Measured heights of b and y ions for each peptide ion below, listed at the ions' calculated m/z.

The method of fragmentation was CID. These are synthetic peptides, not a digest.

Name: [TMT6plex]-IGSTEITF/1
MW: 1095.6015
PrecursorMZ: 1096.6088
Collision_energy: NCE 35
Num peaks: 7
343.2543 60 b1+
400.2757 40 b2+
487.3078 80 b3+
588.3555 110 b4+
717.3980 999 b5+
830.4821 839 b6+
931.5298 649 b7+

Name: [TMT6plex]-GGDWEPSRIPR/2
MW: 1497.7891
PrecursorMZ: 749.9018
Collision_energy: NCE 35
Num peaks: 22
272.1717 50 y2+
287.1917 20 b1+
344.2131 40 b2+
363.2245 50 y6++
385.2558 40 y3+
459.2401 999 b3+
520.7855 390 y8++
541.3569 20 y4+
557.7776 70 b8++
578.2989 10 y9++
606.8096 20 y10++
614.3196 30 b9++
645.3194 70 b4+
662.8460 90 b10++
725.4417 400 y6+
774.3620 410 b5+
854.4843 20 y7+
958.4468 20 b7+
1040.5636 819 y8+
1114.5479 50 b8+
1227.6320 80 b9+
1324.6847 40 b10+

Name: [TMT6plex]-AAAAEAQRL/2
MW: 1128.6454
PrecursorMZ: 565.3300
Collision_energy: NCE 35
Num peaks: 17
288.2030 310 y2+
301.2073 350 b1+
344.1928 100 y6++
372.2444 350 b2+
415.2299 70 y8++
416.2616 20 y3+
443.2816 450 b3+
487.2987 140 y4+
499.7827 999 b8++
514.3187 649 b4+
616.3413 270 y5+
643.3613 160 b5+
687.3784 410 y6+
714.3984 90 b6+
758.4155 490 y7+
829.4526 679 y8+
842.4570 919 b7+

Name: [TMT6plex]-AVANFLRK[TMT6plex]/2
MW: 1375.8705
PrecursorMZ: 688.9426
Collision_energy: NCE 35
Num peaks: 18
301.2073 400 b1+
376.2757 999 y1+
400.2757 350 b2+
453.7898 50 y5++
471.3128 250 b3+
489.3083 150 y6++
501.3083 200 b7++
532.3768 100 y2+
538.8425 100 y7++
585.3558 250 b4+
645.4609 300 y3+
732.4242 250 b5+
792.5293 100 y4+
845.5082 250 b6+
906.5723 200 y5+
977.6094 500 y6+
1001.6094 599 b7+
1076.6777 350 y7+

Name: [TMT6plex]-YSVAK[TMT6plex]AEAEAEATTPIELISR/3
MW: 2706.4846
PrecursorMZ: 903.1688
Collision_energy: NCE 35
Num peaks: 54
375.2350 30 y3+
393.2336 70 b1+
414.2529 30 y7++
464.7767 30 y8++
480.2656 80 b2+
488.3191 130 y4+
504.3181 160 b5++
515.3006 20 y9++
539.8367 110 b6++
579.3340 70 b3+
604.3580 450 b7++
615.3405 40 y11++
617.3617 60 y5+
639.8765 180 b8++
650.3711 100 b4+
704.3978 909 b9++
715.3803 40 y13++
730.4457 40 y6+
739.9164 380 b10++
750.8989 30 y14++
804.4377 999 b11++
815.4202 80 y15++
827.4985 539 y7+
839.9562 579 b12++
850.9387 100 y16++
890.4801 90 b13++
928.5462 250 y8+
941.0039 110 b14++
989.5303 20 b15++
1007.6290 70 b5+
1029.5939 460 y9+
1046.0724 70 b16++
1065.0862 100 y18++
1078.6661 40 b6+
1100.6310 430 y10+
1110.5936 160 b17++
1114.6204 100 y19++
1158.1365 320 y20++
1167.1356 30 b18++
1207.7087 40 b7+
1223.6777 30 b19++
1229.6736 230 y11+
1267.1937 110 b20++
1278.7458 50 b8+
1300.7107 270 y12+
1407.7885 30 b9+
1429.7533 110 y13+
1478.8256 10 b10+
1500.7904 140 y14+
1607.8682 20 b11+
1629.8330 40 y15+
1678.9053 10 b12+
1700.8701 30 y16+
1779.9529 10 b13+

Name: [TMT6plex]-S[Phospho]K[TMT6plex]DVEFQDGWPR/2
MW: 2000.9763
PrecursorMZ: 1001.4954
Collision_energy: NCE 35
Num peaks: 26
397.1686 20 b1+
458.2510 30 y3+
515.2725 999 y4+
517.7382 20 y8++
624.7858 10 y10++
630.2994 30 y5+
686.8494 20 b7++
744.3628 60 b8++
754.4265 20 b2+
758.3580 30 y6+
772.8735 90 b9++
803.4148 150 y11++
865.9132 180 b10++
869.4534 150 b3+
905.4265 210 y7+
914.4396 40 b11++
968.5218 160 b4+
1034.4690 70 y8+
1097.5645 70 b5+
1133.5375 350 y9+
1244.6328 20 b6+
1248.5643 40 y10+
1372.6914 30 b7+
1487.7184 390 b8+
1605.8223 40 y11+
1730.8191 60 b10+

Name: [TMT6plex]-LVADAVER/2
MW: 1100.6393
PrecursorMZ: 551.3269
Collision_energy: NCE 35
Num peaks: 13
175.1190 110 y1+
304.1616 10 y2+
343.2543 150 b1+
442.3227 110 b2+
474.2671 999 y4+
513.3598 50 b3+
589.2940 30 y5+
628.3867 999 b4+
660.3311 100 y6+
699.4238 170 b5+
759.3995 210 y7+
798.4922 180 b6+
927.5349 210 b7+

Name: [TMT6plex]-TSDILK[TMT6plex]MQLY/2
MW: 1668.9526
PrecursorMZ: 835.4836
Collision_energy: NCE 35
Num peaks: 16
331.2179 30 b1+
418.2499 20 b2+
533.2769 400 b3+
558.8551 240 b6++
624.3753 190 b7++
646.3609 80 b4+
688.4046 999 b8++
744.9467 549 b9++
759.4450 80 b5+
911.5222 110 y5+
1024.6062 90 y6+
1116.7029 40 b6+
1137.6903 310 y7+
1247.7434 30 b7+
1252.7173 30 y8+
1339.7493 60 y9+

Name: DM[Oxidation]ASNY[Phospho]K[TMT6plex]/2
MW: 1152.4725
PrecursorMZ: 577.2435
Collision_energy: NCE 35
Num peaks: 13
263.0696 430 b2+
334.1067 350 b3+
376.2757 569 y1+
410.6938 110 y4++
421.1388 280 b4+
446.2124 440 y5++
519.7300 170 y6++
535.1817 190 b5+
619.3054 450 y2+
733.3483 769 y3+
778.2114 190 b6+
820.3804 999 y4+
891.4175 859 y5+

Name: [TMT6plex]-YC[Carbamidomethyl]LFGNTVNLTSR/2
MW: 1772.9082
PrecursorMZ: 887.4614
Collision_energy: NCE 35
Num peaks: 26
262.1510 10 y2+
345.2007 30 y6++
363.1987 90 y3+
393.2336 470 b1+
476.2827 120 y4+
553.2642 749 b2+
554.7909 220 y10++
590.3256 310 y5+
611.3329 20 y11++
666.3483 809 b3+
689.3940 240 y6+
790.4418 280 y7+
813.4167 829 b4+
870.4381 529 b5+
904.4847 150 y8+
961.5061 999 y9+
984.4811 380 b6+
1085.5287 300 b7+
1108.5746 939 y10+
1184.5972 350 b8+
1221.6586 460 y11+
1298.6400 310 b9+
1381.6892 759 y12+
1411.7241 230 b10+
1512.7719 80 b11+
1599.8038 170 b12+